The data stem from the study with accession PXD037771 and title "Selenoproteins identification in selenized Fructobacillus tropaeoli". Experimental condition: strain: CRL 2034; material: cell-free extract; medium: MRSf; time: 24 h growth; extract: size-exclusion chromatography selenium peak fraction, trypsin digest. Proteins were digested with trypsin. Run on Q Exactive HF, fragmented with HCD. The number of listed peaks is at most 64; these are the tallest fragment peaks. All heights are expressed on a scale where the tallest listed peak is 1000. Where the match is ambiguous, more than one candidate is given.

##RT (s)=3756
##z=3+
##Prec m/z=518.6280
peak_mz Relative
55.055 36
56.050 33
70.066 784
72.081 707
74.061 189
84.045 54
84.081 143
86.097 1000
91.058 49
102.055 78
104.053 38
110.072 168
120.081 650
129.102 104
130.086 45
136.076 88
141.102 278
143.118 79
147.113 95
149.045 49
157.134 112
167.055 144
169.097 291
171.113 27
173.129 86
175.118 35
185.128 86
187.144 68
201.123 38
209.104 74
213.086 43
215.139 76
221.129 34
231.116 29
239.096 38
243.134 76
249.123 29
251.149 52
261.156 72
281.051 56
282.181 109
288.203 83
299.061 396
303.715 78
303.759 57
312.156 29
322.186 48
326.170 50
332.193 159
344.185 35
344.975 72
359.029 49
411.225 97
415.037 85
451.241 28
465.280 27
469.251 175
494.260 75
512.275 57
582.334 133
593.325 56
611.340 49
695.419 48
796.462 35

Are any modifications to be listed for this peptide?
Nope.

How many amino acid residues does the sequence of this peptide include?
Residue count: 15.

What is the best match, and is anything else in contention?
PALETVFTILHAGGK (0.99)

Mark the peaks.
70.066  immonium P
72.081  immonium V
74.061  y1 2+
84.045  immonium E-H2O
84.081  immonium K-NH3
86.097  immonium L/I
102.055  immonium E
110.072  immonium H
120.081  immonium F
129.102  y1-H2O
130.086  y1-NH3
141.102  a2
147.113  y1
157.134  internal AL-CO
169.097  b2
173.129  internal TV-CO
185.128  internal AL
187.144  internal TI-CO
201.123  internal TV
209.104  internal HA
215.139  internal TI
221.129  internal FT-CO
243.134  internal LE
249.123  internal FT
251.149  internal LH
261.156  y3
282.181  b3
322.186  internal LHA
332.193  y4
411.225  b4
465.280  internal TILH
469.251  y5
494.260  b5-H2O
512.275  b5
582.334  y6
593.325  b6-H2O
611.340  b6
695.419  y7
796.462  y8

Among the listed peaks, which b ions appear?
b2, b3, b4, b5 and b6.

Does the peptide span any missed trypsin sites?
Missed cleavages: none.

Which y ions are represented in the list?
y1, y3, y4, y5, y6, y7 and y8.

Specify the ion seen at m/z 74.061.
It is y1 2+ at m/z 74.061: the last residue (K), charge 2+.